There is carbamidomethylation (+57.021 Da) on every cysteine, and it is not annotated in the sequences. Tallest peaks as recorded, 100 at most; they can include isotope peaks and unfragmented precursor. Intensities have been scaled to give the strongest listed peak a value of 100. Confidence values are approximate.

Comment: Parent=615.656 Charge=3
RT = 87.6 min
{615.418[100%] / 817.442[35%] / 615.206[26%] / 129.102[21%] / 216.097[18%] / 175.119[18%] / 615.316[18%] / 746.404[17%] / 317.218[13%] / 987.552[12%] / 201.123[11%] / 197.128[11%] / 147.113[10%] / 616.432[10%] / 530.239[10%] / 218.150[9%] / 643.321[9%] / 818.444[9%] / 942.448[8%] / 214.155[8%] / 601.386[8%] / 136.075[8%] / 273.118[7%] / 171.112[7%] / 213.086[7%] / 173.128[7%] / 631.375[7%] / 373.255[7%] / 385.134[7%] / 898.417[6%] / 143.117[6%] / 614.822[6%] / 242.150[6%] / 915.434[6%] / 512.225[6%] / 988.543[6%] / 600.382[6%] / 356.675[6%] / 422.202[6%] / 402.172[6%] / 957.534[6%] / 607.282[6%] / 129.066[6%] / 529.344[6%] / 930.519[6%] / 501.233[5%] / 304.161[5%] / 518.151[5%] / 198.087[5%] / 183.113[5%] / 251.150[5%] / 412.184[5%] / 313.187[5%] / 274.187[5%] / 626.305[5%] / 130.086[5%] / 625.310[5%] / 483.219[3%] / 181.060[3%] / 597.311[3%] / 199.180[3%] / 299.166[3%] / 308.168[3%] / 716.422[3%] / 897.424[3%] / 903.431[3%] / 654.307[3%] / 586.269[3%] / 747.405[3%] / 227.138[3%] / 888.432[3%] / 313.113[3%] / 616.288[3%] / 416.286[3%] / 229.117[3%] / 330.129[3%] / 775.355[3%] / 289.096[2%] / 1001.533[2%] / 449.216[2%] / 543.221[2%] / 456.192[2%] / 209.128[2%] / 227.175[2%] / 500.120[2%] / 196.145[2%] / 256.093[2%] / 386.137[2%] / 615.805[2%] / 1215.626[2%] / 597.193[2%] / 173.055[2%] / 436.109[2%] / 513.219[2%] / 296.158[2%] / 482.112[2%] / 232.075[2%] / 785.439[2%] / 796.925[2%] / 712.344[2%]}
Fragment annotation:
- 147.113: y1
- 218.150: y2
- 317.218: y3
- 416.286: y4
- 631.375: y6
- 746.404: y7
- 817.442: y8
- 930.519: y9
- 987.552: y10
- 242.150: b2
- 313.187: b3
- 530.239: b5
- 643.321: b6
- 915.434: b9
- 129.102: y1-H2O
- 130.086: y1-NH3
- 201.123: y2-NH3
- 296.158: b3-NH3
- 456.192: b4-NH3
- 512.225: b5-H2O
- 625.310: b6-H2O
- 712.344: b7-H2O
- 897.424: b9-H2O
- 214.155: a2
- 273.118: internal SQG
- 289.096: internal ACG
- 747.405: y7 13C
- 818.444: y8 13C
Proposed peptide: QIACGISQGLADNTVVAK (very high)
PTMs: only the fixed ones
Formula: C77H133N23O27S
Bond coverage: 13 of 17
Source protein: Threonine--tRNA ligase 1, cytoplasmic (Tars1, Q9D0R2)
Residues: 103-120
Organism: Mus musculus
Precursor neutral mass: 1843.946 Da
Cleavage: one end was not made by the enzyme

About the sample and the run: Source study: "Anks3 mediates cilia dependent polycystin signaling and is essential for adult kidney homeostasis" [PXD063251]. The material is from Mus musculus. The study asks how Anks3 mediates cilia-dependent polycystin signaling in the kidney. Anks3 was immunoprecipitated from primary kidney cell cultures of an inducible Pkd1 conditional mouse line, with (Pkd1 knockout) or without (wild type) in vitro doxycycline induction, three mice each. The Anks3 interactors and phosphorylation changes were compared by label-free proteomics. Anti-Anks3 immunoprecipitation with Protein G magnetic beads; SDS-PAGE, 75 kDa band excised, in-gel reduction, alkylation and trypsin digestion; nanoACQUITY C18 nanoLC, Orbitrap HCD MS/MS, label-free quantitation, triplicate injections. Sample details: strain: Pkd1 flox/flox; Pax8rtTA; TetOCre; material: primary kidney cell culture; extract: anti-Anks3 immunoprecipitate, 75 kDa gel band. For digestion, trypsin was used. Instrument | Q Exactive Plus.